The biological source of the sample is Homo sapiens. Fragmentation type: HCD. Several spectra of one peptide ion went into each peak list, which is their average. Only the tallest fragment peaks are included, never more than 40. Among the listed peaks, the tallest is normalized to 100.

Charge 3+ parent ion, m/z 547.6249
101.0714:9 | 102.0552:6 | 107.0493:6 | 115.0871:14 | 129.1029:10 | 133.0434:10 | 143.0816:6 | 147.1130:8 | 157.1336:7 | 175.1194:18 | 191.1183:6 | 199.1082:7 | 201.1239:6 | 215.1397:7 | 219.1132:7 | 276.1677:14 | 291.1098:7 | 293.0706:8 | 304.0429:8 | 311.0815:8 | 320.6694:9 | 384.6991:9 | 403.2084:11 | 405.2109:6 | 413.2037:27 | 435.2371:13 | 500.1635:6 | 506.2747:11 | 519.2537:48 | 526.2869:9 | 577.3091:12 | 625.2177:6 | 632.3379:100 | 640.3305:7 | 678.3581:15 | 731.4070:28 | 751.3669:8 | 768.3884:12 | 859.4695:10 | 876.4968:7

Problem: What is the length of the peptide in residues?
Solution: Number of residues: 15.

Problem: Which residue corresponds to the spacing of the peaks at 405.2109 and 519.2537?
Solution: With a residue mass of 114.0429, asparagine (N) matches the gap of 114.0428.

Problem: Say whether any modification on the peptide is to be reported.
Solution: No modification to report.

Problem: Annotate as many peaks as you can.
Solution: y1 at 175.12; y2 at 276.17; y3 at 405.21; y4 at 519.25; y5 at 632.34; y6 at 731.41; y7 at 859.47; b2 at 143.08; a2 at 115.09; internal PT at 199.11; internal TV at 201.12; internal PTVD at 413.20; internal PTVDL at 526.29; internal PTVDLN at 640.33; imm. Q at 101.07; imm. E at 102.06

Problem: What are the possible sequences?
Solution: AAPTVDLNQVLNETR [0.99]

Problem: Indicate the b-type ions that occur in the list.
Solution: b2.